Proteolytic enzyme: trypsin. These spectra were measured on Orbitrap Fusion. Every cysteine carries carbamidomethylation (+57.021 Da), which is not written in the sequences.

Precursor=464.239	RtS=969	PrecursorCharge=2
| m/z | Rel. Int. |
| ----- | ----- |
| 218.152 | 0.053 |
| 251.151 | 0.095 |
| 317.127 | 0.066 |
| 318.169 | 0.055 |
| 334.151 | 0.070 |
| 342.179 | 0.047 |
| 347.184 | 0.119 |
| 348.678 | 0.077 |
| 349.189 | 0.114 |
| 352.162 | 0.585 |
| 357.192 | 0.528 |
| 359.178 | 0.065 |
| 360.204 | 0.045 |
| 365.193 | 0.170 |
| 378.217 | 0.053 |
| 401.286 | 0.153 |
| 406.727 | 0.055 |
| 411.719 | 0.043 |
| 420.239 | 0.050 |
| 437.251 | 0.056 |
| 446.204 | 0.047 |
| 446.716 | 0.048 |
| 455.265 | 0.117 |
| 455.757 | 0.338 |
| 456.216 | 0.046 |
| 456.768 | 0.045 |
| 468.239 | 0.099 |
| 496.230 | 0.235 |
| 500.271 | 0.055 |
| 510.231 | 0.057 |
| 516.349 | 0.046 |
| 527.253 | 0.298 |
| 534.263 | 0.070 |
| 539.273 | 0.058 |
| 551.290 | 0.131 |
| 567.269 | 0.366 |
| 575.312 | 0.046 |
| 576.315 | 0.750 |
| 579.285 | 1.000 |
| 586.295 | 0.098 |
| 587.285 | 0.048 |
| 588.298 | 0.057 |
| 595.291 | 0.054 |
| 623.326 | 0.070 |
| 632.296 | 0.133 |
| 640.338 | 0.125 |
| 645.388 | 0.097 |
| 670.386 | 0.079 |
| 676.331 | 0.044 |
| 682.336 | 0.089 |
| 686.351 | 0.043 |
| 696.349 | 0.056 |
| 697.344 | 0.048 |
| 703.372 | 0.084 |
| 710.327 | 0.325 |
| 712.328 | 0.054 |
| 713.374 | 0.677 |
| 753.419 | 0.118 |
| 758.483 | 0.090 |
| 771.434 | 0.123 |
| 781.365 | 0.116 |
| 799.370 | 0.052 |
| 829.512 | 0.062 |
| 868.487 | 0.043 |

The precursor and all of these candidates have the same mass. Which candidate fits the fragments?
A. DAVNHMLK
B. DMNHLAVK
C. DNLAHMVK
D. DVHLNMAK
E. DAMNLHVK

Choice D, DVHLNMAK. The counts of b and y ions that match are 2 for A, 2 for B, 2 for C, 10 for D and 2 for E.

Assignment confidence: 99%
Matched peaks: 218.15 = y2+, 251.15 = internal HL, 317.13 = internal NMA, 334.15 = b3-H2O+, 348.68 = y6-NH3++, 349.19 = y3+, 352.16 = b3+, 357.19 = y6++, 365.19 = internal HLN, 406.73 = y7++, 446.20 = y4-NH3+, 496.23 = internal HLNM, 551.29 = a5+, 576.32 = y5+, 579.29 = b5+, 682.34 = a6+, 696.35 = y6-NH3+, 710.33 = b6+, 713.37 = y6+, 781.37 = b7+